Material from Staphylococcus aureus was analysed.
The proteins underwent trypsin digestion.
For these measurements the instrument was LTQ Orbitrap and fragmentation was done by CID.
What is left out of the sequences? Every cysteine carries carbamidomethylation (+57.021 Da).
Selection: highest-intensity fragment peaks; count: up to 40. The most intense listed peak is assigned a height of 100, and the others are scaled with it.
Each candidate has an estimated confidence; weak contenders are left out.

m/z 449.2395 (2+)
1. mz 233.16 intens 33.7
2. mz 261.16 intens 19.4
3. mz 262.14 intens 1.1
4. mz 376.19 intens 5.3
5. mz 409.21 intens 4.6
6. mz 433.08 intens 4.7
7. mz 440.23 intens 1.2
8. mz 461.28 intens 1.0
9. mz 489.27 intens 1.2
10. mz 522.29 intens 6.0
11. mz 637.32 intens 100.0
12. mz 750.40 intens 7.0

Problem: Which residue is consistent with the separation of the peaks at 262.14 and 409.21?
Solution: A difference of 147.07 is observed; it matches phenylalanine (F), residue mass 147.07.

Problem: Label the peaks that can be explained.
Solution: y2 (262.14), y3 (409.21), y4 (522.29), y5 (637.32), y6 (750.40), b2 (261.16), b3 (376.19), b4 (489.27), a2 (233.16), a4 (461.28), prec-H2O 2+ (440.23)

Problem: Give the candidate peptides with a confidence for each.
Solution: FLDLFDK (confident)

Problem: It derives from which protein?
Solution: Phosphoribosylformylglycinamidine synthase subunit PurL (purL, P65900), residues 334 to 340.

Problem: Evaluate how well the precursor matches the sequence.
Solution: Calc. m/z 449.2395, error +0.1 ppm.